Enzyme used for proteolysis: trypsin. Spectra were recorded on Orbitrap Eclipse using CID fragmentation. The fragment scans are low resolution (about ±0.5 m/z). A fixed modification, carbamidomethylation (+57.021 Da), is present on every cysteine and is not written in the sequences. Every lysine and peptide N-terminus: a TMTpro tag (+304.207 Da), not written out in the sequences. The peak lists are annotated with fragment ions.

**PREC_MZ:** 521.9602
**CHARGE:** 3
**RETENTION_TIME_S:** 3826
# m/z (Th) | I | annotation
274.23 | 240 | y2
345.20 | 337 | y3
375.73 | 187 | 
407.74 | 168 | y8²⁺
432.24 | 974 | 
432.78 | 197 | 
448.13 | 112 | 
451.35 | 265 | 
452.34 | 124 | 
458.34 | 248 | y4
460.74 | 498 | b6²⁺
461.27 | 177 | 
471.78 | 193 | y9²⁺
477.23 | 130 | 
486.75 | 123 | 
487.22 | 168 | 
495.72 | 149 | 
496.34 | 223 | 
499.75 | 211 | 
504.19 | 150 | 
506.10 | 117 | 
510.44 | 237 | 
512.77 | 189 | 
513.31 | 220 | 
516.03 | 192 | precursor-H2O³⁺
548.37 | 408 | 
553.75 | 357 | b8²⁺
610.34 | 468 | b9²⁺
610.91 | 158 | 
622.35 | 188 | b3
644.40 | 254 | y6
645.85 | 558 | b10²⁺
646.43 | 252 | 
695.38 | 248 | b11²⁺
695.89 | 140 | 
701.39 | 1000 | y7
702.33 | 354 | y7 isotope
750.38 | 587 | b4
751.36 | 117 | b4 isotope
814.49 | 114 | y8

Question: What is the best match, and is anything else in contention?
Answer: STEQIGDALAVR
Confidence: 99%
Lower-ranked matches: none in contention

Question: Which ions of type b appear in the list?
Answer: b3, b4, b6, b8, b9, b10 and b11.

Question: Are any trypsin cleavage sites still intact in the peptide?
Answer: There are none.

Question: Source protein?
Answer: 3-isopropylmalate dehydrogenase (leuB, A0A291QGM3), residues 335 to 346.

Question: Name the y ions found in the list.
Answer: y2, y3, y4, y6, y7, y8 and y9.